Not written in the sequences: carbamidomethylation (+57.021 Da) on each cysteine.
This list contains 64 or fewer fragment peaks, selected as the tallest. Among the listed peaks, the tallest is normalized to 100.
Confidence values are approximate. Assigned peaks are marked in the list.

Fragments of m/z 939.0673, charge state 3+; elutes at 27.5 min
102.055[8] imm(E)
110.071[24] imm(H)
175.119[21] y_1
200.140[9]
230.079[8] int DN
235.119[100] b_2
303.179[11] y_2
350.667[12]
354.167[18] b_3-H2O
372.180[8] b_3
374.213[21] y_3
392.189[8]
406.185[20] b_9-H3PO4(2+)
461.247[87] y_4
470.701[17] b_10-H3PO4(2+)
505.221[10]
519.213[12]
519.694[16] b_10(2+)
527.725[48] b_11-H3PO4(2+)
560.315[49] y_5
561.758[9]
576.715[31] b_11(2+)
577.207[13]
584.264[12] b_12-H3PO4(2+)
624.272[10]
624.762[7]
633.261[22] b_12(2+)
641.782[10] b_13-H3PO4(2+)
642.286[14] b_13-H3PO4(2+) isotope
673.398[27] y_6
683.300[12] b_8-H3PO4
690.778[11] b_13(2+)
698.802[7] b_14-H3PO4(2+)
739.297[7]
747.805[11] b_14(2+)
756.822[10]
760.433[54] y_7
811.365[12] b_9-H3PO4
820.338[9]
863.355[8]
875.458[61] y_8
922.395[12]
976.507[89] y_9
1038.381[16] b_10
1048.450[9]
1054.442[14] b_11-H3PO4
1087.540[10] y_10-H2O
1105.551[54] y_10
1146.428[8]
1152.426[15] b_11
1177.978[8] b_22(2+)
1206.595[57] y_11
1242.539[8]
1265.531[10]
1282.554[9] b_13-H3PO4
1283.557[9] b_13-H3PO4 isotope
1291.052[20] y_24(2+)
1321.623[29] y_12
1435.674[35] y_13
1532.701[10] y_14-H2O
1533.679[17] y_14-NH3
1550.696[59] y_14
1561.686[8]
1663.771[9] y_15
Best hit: HPHAGGGS(ph)QENLDNDTETDSLVSAQR (prob. 99%)
Formula: C109H172N37O49P
Error: -1.5 ppm
Share of listed intensity explained: 87%
Protein: Segment polarity protein dishevelled homolog DVL-3 (DVL3, Q92997)
Stretches of unproven order: H1-P2, A4-E10

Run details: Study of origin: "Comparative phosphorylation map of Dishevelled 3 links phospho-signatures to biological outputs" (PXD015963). organism=Homo sapiens. Experimental condition: strain: HEK293T; material: cells, anti-FLAG immunoprecipitate (DVL3 gel band); genotype: FLAG-DVL3 overexpression; treatment: control (empty vector pcDNA3); extract: TiO2 phosphopeptide enrichment. The enzyme used for digestion was trypsin. Fragmentation was carried out by HCD, with LTQ Orbitrap Elite as the instrument.